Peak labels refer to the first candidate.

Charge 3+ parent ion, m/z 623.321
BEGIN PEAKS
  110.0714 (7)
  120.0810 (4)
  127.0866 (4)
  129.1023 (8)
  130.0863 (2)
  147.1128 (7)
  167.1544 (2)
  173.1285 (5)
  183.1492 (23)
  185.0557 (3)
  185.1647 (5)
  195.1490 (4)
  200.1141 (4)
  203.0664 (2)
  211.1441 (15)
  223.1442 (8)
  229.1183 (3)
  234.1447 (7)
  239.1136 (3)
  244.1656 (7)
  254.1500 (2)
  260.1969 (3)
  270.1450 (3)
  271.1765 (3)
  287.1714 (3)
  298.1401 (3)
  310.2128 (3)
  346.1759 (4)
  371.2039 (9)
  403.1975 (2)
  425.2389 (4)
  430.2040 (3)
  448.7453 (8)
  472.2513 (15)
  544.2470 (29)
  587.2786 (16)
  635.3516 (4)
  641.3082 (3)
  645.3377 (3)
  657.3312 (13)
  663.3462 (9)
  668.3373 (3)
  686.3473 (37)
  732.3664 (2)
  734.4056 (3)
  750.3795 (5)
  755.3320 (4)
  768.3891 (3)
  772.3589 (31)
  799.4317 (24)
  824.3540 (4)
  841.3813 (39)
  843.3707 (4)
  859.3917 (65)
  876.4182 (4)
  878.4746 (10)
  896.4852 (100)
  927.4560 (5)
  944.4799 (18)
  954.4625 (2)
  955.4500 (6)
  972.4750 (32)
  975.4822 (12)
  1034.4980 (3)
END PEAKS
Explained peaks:
- y1 +K, 147.1128
- y2 +S, 234.1447
- y3 +H, 371.2039
- y4 +T, 472.2513
- y5 +D, 587.2786
- y6 +V, 686.3473
- y7 +L, 799.4317
- y8 +P, 896.4852
- y8++, 448.7453
- b1 +(carb)-R, 200.1141
- b3 +ET, 430.2040
- b4 +N, 544.2470
- b5 +L, 657.3312
- b6 +D, 772.3589
- b7 +S, 859.3917
- b8 +L, 972.4750
- y1-H2O, 129.1023
- y1-NH3, 130.0863
- y6-H2O, 668.3373
- y8-H2O, 878.4746
- b6-NH3, 755.3320
- b7-H2O, 841.3813
- b8-H2O, 954.4625
- b8-NH3, 955.4500
- a8, 944.4799
- internal-LP-CO, 183.1492
- internal-DS-H2O, 185.0557
- internal-DS, 203.0664
- internal-LP, 211.1441
- internal-LD, 229.1183
- internal-TH, 239.1136
- internal-PLV, 310.2128
- internal-PLVD, 425.2389
- internal-PLVDTH, 663.3462
- immonium H, 110.0714
Top hit: (carb)-RETNLDSLPLVDTHSK
Certainty: 99%
Mods: carbamylation on the N-terminus
Cleavages seen: 14 of 15
Source protein: Vimentin (VIM, P08670)

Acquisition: Derived from Homo sapiens. Precursors were fragmented using HCD.